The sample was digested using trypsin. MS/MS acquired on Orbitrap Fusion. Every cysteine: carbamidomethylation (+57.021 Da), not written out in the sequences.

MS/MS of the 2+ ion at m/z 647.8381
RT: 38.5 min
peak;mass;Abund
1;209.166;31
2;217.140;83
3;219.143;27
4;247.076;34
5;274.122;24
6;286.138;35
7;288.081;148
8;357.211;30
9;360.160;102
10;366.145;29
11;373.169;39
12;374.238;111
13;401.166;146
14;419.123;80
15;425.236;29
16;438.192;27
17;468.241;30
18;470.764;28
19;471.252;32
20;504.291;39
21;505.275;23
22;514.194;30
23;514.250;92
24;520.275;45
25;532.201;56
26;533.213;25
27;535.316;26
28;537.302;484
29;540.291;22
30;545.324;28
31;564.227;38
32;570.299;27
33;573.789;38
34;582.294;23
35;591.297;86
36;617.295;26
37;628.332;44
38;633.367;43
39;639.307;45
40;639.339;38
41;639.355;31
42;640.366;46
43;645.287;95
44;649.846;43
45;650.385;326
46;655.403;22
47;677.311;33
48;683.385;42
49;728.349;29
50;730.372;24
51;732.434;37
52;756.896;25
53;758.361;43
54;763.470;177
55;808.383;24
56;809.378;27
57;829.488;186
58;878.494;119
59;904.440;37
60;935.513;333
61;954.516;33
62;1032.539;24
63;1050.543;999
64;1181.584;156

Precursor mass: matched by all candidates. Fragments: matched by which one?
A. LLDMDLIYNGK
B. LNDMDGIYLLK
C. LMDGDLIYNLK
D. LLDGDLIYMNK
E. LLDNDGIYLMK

Answer C: LMDGDLIYNLK. The matched b and y ions number 2 for A, 2 for B, 12 for C, 3 for D and 3 for E.

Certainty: near certain
Peak assignments:
m/z 217.140: a2
m/z 247.076: internal-MD
m/z 286.138: internal-GDL
m/z 288.081: internal-DGD
m/z 357.211: y3-NH3
m/z 360.160: b3
m/z 374.238: y3
m/z 401.166: internal-DGDL
m/z 419.123: internal-MDGD
m/z 514.194: b5-H2O
m/z 520.275: y4-NH3
m/z 532.201: b5
m/z 537.302: y4
m/z 582.294: y10-H2O(2+)
m/z 591.297: y10(2+)
m/z 617.295: a6
m/z 633.367: y5-NH3
m/z 645.287: b6
m/z 650.385: y5
m/z 763.470: y6
m/z 878.494: y7
m/z 935.513: y8
m/z 1032.539: y9-H2O
m/z 1050.543: y9
m/z 1181.584: y10